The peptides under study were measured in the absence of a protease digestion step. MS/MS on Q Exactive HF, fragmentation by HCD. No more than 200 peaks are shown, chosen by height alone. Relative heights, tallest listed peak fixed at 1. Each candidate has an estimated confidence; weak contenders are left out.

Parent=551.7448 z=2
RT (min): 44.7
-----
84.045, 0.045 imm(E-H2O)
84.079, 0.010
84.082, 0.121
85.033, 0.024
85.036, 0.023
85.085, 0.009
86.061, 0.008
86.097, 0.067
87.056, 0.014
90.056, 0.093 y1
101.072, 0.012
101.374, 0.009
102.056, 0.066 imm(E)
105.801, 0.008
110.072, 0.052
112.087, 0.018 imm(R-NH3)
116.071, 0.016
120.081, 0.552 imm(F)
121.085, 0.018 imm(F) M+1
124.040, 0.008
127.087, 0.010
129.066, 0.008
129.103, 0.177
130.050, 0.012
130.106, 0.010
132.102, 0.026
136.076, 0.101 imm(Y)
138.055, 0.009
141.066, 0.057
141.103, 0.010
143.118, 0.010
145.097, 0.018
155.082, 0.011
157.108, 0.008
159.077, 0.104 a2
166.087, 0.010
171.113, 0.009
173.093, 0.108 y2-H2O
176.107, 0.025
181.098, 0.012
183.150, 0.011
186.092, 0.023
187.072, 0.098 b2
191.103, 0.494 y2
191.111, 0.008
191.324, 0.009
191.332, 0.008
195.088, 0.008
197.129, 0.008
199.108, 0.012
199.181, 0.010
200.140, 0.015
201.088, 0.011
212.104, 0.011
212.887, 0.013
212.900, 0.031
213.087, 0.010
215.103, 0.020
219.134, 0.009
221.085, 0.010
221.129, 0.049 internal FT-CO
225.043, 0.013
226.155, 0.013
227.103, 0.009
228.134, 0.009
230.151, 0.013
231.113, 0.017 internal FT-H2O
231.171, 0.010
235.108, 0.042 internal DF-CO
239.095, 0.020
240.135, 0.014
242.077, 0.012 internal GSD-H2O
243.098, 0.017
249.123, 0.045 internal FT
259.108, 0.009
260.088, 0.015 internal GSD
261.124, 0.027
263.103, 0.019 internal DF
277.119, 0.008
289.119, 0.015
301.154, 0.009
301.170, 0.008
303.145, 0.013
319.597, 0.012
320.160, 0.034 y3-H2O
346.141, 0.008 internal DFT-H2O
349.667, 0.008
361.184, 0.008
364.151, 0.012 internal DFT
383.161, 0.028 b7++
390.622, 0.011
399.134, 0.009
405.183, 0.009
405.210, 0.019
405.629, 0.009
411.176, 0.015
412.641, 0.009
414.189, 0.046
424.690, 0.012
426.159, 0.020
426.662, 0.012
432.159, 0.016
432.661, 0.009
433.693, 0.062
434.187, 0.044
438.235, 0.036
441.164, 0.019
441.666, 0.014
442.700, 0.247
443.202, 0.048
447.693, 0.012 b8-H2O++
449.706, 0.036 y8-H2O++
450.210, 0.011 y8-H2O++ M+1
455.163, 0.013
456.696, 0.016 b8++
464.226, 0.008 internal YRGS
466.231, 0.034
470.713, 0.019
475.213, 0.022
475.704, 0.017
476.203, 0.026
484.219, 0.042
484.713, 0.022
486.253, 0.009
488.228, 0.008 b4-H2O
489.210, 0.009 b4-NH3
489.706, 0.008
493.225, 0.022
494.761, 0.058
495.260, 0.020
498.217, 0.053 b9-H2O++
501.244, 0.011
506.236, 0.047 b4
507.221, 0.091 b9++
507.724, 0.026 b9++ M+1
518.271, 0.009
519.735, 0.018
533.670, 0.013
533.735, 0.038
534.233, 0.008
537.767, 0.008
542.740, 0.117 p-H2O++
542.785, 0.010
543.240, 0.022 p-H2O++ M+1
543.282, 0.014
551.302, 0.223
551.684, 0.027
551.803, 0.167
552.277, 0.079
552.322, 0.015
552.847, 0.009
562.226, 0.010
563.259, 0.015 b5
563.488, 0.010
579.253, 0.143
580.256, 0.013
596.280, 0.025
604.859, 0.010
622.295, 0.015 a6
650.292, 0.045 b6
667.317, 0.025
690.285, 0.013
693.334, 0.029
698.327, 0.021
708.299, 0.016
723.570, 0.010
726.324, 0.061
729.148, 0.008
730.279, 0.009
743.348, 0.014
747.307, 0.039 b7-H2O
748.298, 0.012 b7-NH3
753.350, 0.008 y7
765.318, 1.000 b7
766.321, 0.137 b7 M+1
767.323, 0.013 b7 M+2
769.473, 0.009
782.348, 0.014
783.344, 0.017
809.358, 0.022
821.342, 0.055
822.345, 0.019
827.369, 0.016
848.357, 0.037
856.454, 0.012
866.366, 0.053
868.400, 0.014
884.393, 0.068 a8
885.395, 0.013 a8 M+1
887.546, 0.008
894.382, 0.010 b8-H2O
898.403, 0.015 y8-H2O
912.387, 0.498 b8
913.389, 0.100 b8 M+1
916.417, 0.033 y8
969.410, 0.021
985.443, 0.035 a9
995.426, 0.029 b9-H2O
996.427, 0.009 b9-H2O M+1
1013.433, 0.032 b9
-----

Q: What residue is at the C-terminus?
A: Alanine, symbol A.

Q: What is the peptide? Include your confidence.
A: GEYRGSDFTA
Chance of being right: 99%